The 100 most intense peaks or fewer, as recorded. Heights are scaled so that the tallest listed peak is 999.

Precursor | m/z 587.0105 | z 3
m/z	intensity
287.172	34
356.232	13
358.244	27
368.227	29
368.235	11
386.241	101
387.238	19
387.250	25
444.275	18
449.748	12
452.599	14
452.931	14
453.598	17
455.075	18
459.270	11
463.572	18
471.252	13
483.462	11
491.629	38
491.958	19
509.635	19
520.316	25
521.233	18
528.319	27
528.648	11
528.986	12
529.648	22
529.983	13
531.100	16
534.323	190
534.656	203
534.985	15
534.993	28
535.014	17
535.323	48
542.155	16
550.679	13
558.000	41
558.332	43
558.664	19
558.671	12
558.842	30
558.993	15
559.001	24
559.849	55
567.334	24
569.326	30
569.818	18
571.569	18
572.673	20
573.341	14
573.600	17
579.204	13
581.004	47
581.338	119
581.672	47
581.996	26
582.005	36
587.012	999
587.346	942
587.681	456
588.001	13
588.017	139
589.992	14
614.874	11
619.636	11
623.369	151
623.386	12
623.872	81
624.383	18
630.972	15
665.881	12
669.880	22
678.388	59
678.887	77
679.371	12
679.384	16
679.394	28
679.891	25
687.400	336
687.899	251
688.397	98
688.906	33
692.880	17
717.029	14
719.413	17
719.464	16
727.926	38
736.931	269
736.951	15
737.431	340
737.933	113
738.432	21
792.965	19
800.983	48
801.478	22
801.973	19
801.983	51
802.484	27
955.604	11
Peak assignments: 368.227 y6++; 449.748 y7++ +Y; 687.400 y11++; 736.931 y12++ +V; 800.983 y13++ +K; 534.323 y13+++; 287.172 b3+ +TGK; 386.241 b4+ +V; 569.326 b10++; 678.388 y11-H2O++; 678.887 y11-NH3++; 727.926 y12-H2O++; 624.383 b11-H2O++; 358.244 a4+; 581.004 prec-H2O+++; 581.338 prec-NH3+++; 587.012 prec+++; 534.656 y13+++ iso1; 534.985 y13+++ iso2; 534.993 y13+++ iso2; 535.323 y13+++ iso3; 581.672 prec-NH3+++ iso1; 582.005 prec-NH3+++ iso2; 587.346 prec+++ iso1; 587.681 prec+++ iso2; 588.017 prec+++ iso3; 679.384 y11-NH3++ iso1; 679.394 y11-NH3++ iso1; 679.891 y11-NH3++ iso2; 687.899 y11++ iso1; 688.397 y11++ iso2; 737.431 y12++ iso1; 737.933 y12++ iso2; 738.432 y12++ iso3; 801.478 y13++ iso1; 801.973 y13++ iso2
Putative peptide: TGKVKFSIYLKYLQA - 0.85
Modified residues: none | Calculated mass: 1758.0080 Da | Intensity explained: 79% | Bond coverage: 6 of 14 | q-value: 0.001 | Observed mass: 1758.010 Da

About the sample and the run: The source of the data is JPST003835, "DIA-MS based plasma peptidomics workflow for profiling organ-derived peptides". Sample organism: Mus musculus. Conditions of this sample: material: kidney; extract: endogenous peptide extract. Undigested sample; no protease applied. Instrument = timsTOF HT.